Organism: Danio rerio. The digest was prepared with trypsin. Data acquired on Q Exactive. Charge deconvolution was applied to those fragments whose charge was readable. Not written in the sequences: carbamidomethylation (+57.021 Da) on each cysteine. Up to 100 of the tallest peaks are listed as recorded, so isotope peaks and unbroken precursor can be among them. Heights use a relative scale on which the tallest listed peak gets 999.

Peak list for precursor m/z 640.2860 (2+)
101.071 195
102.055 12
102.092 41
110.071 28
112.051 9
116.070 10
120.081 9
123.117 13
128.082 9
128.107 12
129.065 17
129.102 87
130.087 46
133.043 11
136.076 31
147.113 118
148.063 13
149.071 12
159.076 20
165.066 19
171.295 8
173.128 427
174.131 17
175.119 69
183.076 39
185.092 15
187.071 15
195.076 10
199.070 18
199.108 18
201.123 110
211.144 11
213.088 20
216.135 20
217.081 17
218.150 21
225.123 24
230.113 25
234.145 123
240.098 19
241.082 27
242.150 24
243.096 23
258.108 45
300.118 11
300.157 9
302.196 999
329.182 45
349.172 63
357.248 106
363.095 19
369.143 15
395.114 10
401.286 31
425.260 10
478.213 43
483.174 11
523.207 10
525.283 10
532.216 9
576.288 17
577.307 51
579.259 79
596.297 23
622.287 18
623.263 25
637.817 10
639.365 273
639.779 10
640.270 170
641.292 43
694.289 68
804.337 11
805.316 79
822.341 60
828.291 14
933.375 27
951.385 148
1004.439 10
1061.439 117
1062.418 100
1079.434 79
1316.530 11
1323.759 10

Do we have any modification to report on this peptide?
Negative.

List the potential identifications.
SLQEQDTEDSK
Match confidence: firm, 99%

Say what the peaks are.
173.128 a2; 101.071 imm Q; 951.385 y8; 234.145 y2; 147.113 y1; 1061.439 y9-H2O; 201.123 b2; 1062.418 y9-NH3; 129.102 y1-H2O; 805.316 y7-NH3; 579.259 y5; 694.289 y6; 349.172 y3; 822.341 y7; 130.087 y1-NH3; 258.108 internal QE; 329.182 b3; 478.213 y4; 933.375 y8-H2O; 230.113 internal QE-CO; 242.150 internal LQ; 216.135 y2-H2O; 240.098 internal QE-H2O; 199.070 internal DT-H2O; 174.131 a2 13C; 217.081 internal DT; 102.055 imm E; 804.337 y7-H2O